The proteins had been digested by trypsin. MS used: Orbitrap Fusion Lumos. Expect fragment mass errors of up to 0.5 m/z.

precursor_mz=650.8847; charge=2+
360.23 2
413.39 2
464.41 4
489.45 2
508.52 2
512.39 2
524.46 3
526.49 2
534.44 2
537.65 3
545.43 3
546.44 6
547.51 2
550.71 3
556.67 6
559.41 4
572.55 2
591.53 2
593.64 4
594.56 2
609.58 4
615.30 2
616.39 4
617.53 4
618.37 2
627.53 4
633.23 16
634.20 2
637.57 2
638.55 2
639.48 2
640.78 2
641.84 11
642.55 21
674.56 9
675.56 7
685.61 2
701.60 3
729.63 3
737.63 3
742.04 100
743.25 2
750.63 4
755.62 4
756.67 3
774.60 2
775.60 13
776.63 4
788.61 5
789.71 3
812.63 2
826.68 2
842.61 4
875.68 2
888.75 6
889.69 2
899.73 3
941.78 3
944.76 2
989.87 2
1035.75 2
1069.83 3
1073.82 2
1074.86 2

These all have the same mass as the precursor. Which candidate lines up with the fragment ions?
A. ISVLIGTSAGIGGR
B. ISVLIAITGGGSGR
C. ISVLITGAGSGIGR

Choice C, ISVLITGAGSGIGR. Matches among the b and y ions: 10 for A, 8 for B and 15 for C.

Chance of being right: 99%
Fragment assignments: y5 at 489.45; y6 at 546.44; y7 at 617.53; y8 at 674.56; y9 at 775.60; y10 at 888.75; b4 at 413.39; b5 at 526.49; b6 at 627.53; b8 at 755.62; b9 at 812.63; b10 at 899.73; b12 at 1069.83; b5-18 at 508.52; b6-18 at 609.58; b8-18 at 737.63; precursor-18^2 at 641.84; y6 M+1 at 547.51; y7 M+1 at 618.37; y9 M+1 at 776.63; y10 M+1 at 889.69